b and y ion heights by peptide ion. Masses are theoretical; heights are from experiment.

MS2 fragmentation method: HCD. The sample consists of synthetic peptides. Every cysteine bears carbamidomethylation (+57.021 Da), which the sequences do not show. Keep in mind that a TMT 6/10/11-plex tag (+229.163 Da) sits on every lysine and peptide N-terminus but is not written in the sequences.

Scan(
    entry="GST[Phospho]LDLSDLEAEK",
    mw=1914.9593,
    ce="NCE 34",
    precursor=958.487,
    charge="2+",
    data=[(287.192,18,"b1+"),(374.224,23,"b2+"),(376.276,100,"y1+"),(505.318,33,"y2+"),(555.238,7,"b3+"),(576.355,52,"y3+"),(705.398,18,"y4+"),(783.349,14,"b5+"),(818.482,47,"y5+"),(933.509,13,"y6+"),(1020.541,21,"y7+"),(1133.625,35,"y8+"),(1248.652,18,"y9+"),(1361.736,17,"y10+")]
)

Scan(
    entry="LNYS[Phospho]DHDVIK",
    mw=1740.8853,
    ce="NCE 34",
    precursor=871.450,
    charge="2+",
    data=[(343.254,29,"b1+"),(376.276,100,"y1+"),(457.297,23,"b2+"),(489.360,24,"y2+"),(588.428,42,"y3+"),(620.361,12,"b3+"),(703.455,13,"y4+"),(840.514,33,"y5+"),(955.541,6,"y6+")]
)

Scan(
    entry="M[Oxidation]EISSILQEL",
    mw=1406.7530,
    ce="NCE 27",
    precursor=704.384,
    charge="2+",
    data=[(132.102,10,"y1+"),(261.145,16,"y2+"),(389.203,21,"y3+"),(502.287,8,"y4+"),(506.248,2,"b2+"),(619.332,11,"b3+"),(706.364,10,"b4+"),(793.396,33,"b5+"),(906.480,100,"b6+"),(1019.564,69,"b7+"),(1147.623,27,"b8+")]
)

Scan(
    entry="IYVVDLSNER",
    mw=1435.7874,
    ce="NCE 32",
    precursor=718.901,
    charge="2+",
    data=[(175.119,50,"y1+"),(304.162,5,"y2+"),(343.254,58,"b1+"),(418.204,4,"y3+"),(506.318,26,"b2+"),(605.386,24,"b3+"),(618.321,100,"y5+"),(704.454,12,"b4+"),(733.348,10,"y6+"),(819.481,82,"b5+"),(832.416,14,"y7+"),(931.484,13,"y8+"),(932.565,11,"b6+"),(1094.548,60,"y9+")]
)

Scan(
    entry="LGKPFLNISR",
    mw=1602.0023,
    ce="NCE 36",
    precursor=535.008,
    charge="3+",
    data=[(175.119,45,"y1+"),(262.151,5,"y2+"),(343.254,12,"b1+"),(375.235,3,"y3+"),(379.270,41,"b3++"),(400.276,4,"b2+"),(423.745,1,"y7++"),(427.797,2,"b4++"),(489.278,6,"y4+"),(501.331,35,"b5++"),(557.873,32,"b6++"),(602.362,10,"y5+"),(614.895,100,"b7++"),(630.885,37,"y9++"),(671.437,19,"b8++"),(714.953,32,"b9++"),(749.430,4,"y6+"),(757.534,3,"b3+"),(846.483,39,"y7+"),(1228.782,1,"b7+"),(1260.763,1,"y9+")]
)

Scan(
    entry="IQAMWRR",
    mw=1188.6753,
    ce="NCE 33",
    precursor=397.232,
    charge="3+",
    data=[(166.114,2,"y2++"),(175.119,81,"y1+"),(259.153,8,"y3++"),(324.674,6,"y4++"),(331.220,5,"y2+"),(343.254,47,"b1+"),(360.192,5,"y5++"),(424.221,26,"y6++"),(471.313,53,"b2+"),(508.289,14,"b6++"),(517.299,100,"y3+"),(542.350,51,"b3+"),(648.340,3,"y4+"),(673.390,12,"b4+"),(719.377,3,"y5+"),(847.436,2,"y6+"),(859.470,2,"b5+")]
)

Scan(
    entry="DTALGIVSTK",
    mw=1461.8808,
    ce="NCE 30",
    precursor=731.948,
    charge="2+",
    data=[(345.197,58,"b1+"),(376.276,55,"y1+"),(446.245,42,"b2+"),(477.323,31,"y2+"),(517.282,85,"b3+"),(564.355,90,"y3+"),(630.366,99,"b4+"),(663.424,97,"y4+"),(687.387,57,"b5+"),(776.508,27,"y5+"),(800.472,79,"b6+"),(833.529,100,"y6+"),(899.540,54,"b7+"),(946.613,39,"y7+"),(986.572,16,"b8+"),(1017.651,27,"y8+"),(1087.620,10,"b9+"),(1118.698,28,"y9+")]
)

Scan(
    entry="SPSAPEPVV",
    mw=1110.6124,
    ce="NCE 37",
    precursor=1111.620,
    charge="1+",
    data=[(217.155,13,"y2+"),(314.207,66,"y3+"),(317.202,99,"b1+"),(414.255,3,"b2+"),(501.287,100,"b3+"),(540.303,13,"y5+"),(572.324,94,"b4+"),(611.340,3,"y6+"),(669.377,8,"b5+"),(795.425,6,"y8+"),(798.419,37,"b6+"),(895.472,5,"b7+"),(994.541,5,"b8+")]
)

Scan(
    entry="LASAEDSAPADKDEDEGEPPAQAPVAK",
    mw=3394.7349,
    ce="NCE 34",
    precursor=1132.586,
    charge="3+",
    data=[(322.221,1,"y4++"),(343.254,28,"b1+"),(376.276,33,"y1+"),(414.291,23,"b2+"),(447.313,31,"y2+"),(501.323,16,"b3+"),(505.813,2,"y8++"),(554.340,51,"y9++"),(572.361,11,"b4+"),(643.434,100,"y4+"),(701.403,15,"b5+"),(714.471,36,"y5+"),(807.941,5,"b12++"),(816.430,52,"b6+"),(842.530,11,"y6+"),(865.454,20,"b13++"),(903.462,20,"b7+"),(913.567,10,"y7+"),(929.975,5,"b14++"),(974.499,28,"b8+"),(987.489,31,"b15++"),(1010.620,19,"y8+"),(1052.010,9,"b16++"),(1070.070,13,"y16++"),(1071.552,5,"b9+"),(1080.521,10,"b17++"),(1107.672,82,"y9+"),(1127.584,7,"y17++"),(1142.589,4,"b10+"),(1145.042,46,"b18++"),(1193.569,9,"b19++"),(1211.629,8,"y19++"),(1236.715,1,"y10+"),(1242.095,1,"b20++"),(1247.147,1,"y20++"),(1257.616,20,"b11+"),(1277.614,4,"b21++"),(1290.663,7,"y21++"),(1293.736,7,"y11+"),(1341.643,5,"b22++"),(1348.177,2,"y22++"),(1377.161,4,"b23++"),(1422.779,7,"y12+"),(1425.688,2,"b24++"),(1491.733,2,"y25++"),(1510.740,1,"b26++"),(1527.251,2,"y26++"),(1537.806,2,"y13+"),(1666.849,2,"y14+"),(1729.901,3,"b13+"),(1781.875,1,"y15+"),(1973.970,2,"b15+")]
)